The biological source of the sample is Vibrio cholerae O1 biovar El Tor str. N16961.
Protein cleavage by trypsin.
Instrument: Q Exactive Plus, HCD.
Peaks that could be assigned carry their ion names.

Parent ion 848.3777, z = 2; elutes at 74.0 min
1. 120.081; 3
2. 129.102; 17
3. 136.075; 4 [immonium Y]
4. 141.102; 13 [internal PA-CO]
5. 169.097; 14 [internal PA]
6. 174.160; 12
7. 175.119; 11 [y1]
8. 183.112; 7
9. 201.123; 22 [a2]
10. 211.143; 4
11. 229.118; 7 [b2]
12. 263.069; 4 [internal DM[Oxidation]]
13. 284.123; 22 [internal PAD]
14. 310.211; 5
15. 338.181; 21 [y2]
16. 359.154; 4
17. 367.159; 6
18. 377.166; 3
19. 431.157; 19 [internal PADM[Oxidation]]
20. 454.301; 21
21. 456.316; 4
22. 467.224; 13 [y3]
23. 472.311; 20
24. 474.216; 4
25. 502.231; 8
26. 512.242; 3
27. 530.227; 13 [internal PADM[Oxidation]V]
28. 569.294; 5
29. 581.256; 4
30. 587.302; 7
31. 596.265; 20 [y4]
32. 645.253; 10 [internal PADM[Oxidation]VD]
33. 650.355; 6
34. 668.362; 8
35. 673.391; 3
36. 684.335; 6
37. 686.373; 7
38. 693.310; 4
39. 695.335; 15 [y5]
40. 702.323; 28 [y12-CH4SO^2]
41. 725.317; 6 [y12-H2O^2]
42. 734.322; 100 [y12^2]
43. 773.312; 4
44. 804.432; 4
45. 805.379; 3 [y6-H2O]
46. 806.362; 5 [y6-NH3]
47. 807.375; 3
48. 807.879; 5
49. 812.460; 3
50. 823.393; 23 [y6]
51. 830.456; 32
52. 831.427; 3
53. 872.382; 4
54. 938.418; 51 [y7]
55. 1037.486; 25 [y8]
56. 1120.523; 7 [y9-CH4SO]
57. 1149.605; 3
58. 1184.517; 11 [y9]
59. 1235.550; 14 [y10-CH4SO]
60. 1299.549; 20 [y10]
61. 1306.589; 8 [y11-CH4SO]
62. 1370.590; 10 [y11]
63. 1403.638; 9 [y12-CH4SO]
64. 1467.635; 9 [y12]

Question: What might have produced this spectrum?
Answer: EVPADM[Oxidation]VDQVEEYR
Probability: 0.99

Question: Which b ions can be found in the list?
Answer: b2.

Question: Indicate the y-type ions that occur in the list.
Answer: y1, y2, y3, y4, y5, y6, y7, y8, y9, y10, y11 and y12.

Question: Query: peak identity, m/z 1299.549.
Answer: Ion: y10. m/z: 1299.549. Corresponds to the last 10 residues (DMVDQVEEYR), charge 1+.